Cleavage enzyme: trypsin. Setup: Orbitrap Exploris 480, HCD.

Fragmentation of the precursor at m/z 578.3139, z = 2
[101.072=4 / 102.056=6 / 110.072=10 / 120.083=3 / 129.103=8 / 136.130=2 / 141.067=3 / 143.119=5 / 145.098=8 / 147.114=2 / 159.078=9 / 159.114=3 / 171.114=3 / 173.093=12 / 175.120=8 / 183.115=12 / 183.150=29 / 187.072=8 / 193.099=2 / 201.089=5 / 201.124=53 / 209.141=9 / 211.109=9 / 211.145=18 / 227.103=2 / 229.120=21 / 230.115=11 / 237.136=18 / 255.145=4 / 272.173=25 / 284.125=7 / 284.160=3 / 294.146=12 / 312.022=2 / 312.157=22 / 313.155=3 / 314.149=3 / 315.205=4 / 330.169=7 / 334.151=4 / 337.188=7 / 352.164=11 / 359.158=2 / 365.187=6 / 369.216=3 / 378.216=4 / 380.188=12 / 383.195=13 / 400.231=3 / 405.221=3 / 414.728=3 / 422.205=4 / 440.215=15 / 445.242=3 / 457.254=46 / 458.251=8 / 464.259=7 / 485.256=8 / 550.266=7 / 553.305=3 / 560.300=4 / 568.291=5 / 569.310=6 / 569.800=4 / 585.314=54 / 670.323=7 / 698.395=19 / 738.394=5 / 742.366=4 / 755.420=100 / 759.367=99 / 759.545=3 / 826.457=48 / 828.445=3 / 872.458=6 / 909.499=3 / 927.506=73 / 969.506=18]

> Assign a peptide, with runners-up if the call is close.
EVTAGLQGQPR - 0.99

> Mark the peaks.
y7 755.420, y9 927.506, y5 585.314, a2 201.124, y8 826.457, y4 457.254, y2 272.173, b3-H2O 312.157, b2 229.120, y6 698.395, b5-H2O 440.215, b4-H2O 383.195, internal-TA 173.093, internal-TAG 230.115, b2-H2O 211.109, internal-TA-CO 145.098, y1 175.120, y9²⁺ 464.259, b3 330.169, precursor-H2O²⁺ 569.310, a1 102.056, y7-NH3 738.394, y5-NH3 568.291, internal-GL-CO 143.119, immonium Q 101.072, precursor-NH3²⁺ 569.800, y7²⁺ 378.216, y2-NH3 255.145, y3 400.231, internal-QGQ 314.149, internal-GL 171.114, y9-H2O 909.499, b6-H2O 553.305, y8-NH3²⁺ 405.221